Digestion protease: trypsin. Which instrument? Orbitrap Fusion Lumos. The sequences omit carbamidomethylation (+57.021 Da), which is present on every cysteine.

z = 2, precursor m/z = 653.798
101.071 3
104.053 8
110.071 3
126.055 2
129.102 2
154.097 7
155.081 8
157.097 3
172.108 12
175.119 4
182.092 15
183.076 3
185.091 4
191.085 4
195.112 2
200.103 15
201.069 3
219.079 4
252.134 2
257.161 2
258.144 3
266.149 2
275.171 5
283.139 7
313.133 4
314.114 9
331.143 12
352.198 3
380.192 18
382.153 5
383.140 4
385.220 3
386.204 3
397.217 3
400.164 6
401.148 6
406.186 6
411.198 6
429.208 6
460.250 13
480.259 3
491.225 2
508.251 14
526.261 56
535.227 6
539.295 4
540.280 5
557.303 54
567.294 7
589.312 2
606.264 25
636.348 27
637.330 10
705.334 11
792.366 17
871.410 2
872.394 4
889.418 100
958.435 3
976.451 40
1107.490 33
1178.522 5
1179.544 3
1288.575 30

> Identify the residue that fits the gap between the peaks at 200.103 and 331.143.
Gap of 131.040 observed, consistent with residue mass 131.040 for methionine (M).

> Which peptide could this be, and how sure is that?
1. QAMSPSVAECAR: 0.99

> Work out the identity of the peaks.
101.071 [a1]; 104.053 [immonium M]; 157.097 [internal-SP-CO]; 172.108 [a2]; 175.119 [y1]; 182.092 [b2-H2O]; 183.076 [b2-NH3]; 185.091 [internal-SP]; 191.085 [internal-MS-CO]; 200.103 [b2]; 201.069 [internal-MS-H2O]; 219.079 [internal-MS]; 258.144 [internal-SVA]; 313.133 [b3-H2O]; 314.114 [b3-NH3]; 331.143 [b3]; 400.164 [b4-H2O]; 401.148 [b4-NH3]; 406.186 [y3]; 535.227 [y4]; 606.264 [y5]; 705.334 [y6]; 792.366 [y7]; 871.410 [y8-H2O]; 872.394 [y8-NH3]; 889.418 [y8]; 958.435 [y9-H2O]; 976.451 [y9]; 1107.490 [y10]; 1178.522 [y11]

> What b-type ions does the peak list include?
b2 and b3.

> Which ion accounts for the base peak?
The m/z 889.418 peak is y8, meaning the last 8 residues (PSVAECAR), charge 1+.